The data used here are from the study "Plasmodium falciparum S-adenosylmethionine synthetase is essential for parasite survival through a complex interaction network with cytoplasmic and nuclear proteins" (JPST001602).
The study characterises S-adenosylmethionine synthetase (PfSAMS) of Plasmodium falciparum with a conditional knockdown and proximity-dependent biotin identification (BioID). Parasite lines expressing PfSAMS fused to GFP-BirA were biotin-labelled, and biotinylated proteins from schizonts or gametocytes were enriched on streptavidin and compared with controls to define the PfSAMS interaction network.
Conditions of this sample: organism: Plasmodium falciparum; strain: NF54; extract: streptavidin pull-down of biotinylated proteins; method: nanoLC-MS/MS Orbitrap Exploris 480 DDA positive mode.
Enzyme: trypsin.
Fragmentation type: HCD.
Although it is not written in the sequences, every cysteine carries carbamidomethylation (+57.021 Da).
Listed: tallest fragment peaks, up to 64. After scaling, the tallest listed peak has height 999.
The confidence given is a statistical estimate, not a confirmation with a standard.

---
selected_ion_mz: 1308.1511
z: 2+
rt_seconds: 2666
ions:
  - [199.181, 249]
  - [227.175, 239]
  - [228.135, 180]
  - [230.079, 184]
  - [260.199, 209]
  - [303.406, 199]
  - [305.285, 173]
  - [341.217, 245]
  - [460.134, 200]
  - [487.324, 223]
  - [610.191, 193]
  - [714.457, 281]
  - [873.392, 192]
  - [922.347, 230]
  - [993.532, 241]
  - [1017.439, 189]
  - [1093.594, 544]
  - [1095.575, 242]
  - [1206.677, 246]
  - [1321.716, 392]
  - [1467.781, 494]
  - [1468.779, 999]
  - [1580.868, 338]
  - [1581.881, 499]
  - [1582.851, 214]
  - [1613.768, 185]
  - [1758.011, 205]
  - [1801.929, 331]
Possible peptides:
- IINDDDEGYIFNITYDNLNILK	0.90
Mods: none | Molecular formula: C118H179N27O40 | Calculated mass: 2614.2803 Da | Precursor mass error: +2.8 ppm | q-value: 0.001
Fragment ions: 199.18 -> a2, 227.18 -> b2, 260.20 -> y2, 341.22 -> b3, 460.13 -> internal-NDDD, 487.32 -> y4, 714.46 -> y6, 1093.59 -> y9, 1206.68 -> y10, 1467.78 -> y12, 1580.87 -> y13, 1581.88 -> y13 13C